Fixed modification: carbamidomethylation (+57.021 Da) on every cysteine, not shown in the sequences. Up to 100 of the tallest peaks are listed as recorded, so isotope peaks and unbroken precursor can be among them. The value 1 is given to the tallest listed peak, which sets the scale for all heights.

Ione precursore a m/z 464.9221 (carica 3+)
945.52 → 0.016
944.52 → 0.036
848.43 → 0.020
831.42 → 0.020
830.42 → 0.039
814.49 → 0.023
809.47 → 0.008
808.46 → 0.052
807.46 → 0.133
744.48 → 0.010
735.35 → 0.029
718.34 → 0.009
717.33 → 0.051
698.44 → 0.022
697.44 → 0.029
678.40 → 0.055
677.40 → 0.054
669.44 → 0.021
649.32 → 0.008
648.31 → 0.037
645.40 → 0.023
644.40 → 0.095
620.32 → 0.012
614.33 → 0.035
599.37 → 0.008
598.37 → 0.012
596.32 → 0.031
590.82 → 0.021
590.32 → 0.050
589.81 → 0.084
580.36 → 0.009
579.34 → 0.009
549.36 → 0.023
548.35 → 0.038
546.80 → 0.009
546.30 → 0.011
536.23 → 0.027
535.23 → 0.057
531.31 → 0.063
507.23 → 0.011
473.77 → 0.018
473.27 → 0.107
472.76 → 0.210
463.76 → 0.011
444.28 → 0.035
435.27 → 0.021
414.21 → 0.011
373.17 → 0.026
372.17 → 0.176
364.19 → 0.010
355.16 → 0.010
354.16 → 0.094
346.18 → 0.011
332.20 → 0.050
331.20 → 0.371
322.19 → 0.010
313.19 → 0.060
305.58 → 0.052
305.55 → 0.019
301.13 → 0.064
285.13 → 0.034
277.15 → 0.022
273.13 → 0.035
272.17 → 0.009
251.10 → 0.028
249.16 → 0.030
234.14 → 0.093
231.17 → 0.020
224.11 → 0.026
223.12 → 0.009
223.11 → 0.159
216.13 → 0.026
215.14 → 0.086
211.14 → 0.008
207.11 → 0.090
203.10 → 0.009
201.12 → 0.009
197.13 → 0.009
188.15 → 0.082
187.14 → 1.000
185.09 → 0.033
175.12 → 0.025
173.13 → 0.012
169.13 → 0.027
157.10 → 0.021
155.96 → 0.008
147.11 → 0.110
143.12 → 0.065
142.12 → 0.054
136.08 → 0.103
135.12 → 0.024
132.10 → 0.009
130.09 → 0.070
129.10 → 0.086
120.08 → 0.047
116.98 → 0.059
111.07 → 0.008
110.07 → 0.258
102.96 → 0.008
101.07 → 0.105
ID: TISFHYLSLPSK (prob. 0.99)
PTMs: none
Molecular formula: C66H101N15O18
Share of listed intensity explained: 74%
Backbone bonds with an ion: 10 of 11
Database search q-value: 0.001
Protein: Fibulin-7 (Fbln7, Q501P1)
Residues: 337-348
Protein's organism: Mus musculus
Stretches of unproven order: T1-I2
Interpreted peaks: imm(H) (110.07), imm(H) isotope (111.07), imm(F) (120.08), y1-H2O (129.10), y1-NH3 (130.09), imm(Y) (136.08), y1 (147.11), y3-H2O^2 (157.10), internal IS-CO (173.13), internal PS (185.09), a2 (187.14), a2 isotope (188.15), b2-H2O (197.13), internal IS (201.12), internal LP (211.14), b2 (215.14), y2-H2O (216.13), y2 (234.14), internal YL-CO (249.16), internal HY-CO (273.13), internal YL (277.15), internal FH (285.13), internal HY (301.13), y3-H2O (313.19), y3 (331.20), y3 isotope (332.20), internal YLS-H2O (346.18), internal SFH-H2O (354.16), internal SFH-H2O isotope (355.16), internal YLS (364.19), internal SFH (372.17), internal SFH isotope (373.17), internal HYL (414.21), y4 (444.28), y8^2 (472.76), y8^2 isotope (473.27), y8^2 2nd isotope (473.77), y5 (531.31), internal SFHY (535.23), internal SFHY isotope (536.23), y9^2 (546.30), y9^2 isotope (546.80), y10^2 (589.81), y10^2 isotope (590.32), y10^2 2nd isotope (590.82), y6 (644.40), y6 isotope (645.40), y7 (807.46), y7 isotope (808.46), y7 2nd isotope (809.47), y8 (944.52), y8 isotope (945.52)

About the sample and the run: Sample from Mus musculus. Recorded for this sample: treatment: pulsed SILAC heavy lysine diet. The proteins underwent trypsin digestion. For these spectra the fragmentation method was HCD.